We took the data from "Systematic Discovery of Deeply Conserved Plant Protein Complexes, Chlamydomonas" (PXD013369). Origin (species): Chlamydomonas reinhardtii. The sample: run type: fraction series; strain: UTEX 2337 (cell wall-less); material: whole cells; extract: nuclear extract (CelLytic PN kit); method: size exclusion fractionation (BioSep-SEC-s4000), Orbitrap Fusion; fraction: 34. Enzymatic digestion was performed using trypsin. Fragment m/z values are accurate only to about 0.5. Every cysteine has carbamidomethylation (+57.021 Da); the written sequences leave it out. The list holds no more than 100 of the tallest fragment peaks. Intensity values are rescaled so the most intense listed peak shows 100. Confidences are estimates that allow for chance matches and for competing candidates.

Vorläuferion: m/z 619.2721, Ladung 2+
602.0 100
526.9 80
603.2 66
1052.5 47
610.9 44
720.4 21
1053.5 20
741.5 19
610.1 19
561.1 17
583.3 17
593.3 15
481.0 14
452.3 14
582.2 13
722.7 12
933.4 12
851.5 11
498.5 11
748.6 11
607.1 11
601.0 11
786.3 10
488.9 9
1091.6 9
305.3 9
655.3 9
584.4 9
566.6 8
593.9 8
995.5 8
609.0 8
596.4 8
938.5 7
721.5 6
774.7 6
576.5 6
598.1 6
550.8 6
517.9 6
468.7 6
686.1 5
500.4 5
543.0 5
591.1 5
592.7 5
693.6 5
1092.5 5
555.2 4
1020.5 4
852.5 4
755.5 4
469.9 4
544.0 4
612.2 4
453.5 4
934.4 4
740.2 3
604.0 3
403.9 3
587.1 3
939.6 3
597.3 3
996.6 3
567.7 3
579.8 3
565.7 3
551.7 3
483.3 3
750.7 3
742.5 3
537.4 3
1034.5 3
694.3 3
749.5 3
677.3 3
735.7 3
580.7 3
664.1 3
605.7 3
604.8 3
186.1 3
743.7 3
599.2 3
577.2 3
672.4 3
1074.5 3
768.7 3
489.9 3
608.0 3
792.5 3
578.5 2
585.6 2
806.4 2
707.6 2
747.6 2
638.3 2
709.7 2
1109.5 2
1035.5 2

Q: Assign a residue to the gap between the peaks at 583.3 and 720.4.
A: The separation is 137.1, consistent with histidine (H) at residue mass 137.1.

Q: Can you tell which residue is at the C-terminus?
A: K, lysine.

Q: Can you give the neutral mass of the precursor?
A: M = (m/z − 1.00728) × 2 = 1236.530 Da.

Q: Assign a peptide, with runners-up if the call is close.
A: GQGGSMHMFSAK, probability 0.99

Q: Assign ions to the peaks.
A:
- 526.9: y10++
- 1052.5: y10
- 720.4: y6
- 1053.5: y10 isotope
- 610.1: precursor-H2O++
- 583.3: y5
- 452.3: y4
- 933.4: b9
- 851.5: y7
- 498.5: y9++
- 786.3: b8
- 1091.6: b11
- 305.3: y3
- 655.3: b7
- 995.5: y9
- 938.5: y8
- 721.5: y6 isotope
- 1092.5: b11 isotope
- 1020.5: b10
- 852.5: y7 isotope
- 453.5: y4 isotope
- 934.4: b9 isotope
- 939.6: y8 isotope
- 996.6: y9 isotope
- 1034.5: y10-H2O
- 186.1: b2
- 1074.5: b11-NH3
- 638.3: b7-NH3

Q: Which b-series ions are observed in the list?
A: b2, b7, b8, b9, b10 and b11.

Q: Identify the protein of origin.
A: Pyruvate dehydrogenase E1 component subunit alpha (CHLRE_02g099850v5, A0A2K3E272), residues 201 to 212.

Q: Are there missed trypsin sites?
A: Zero.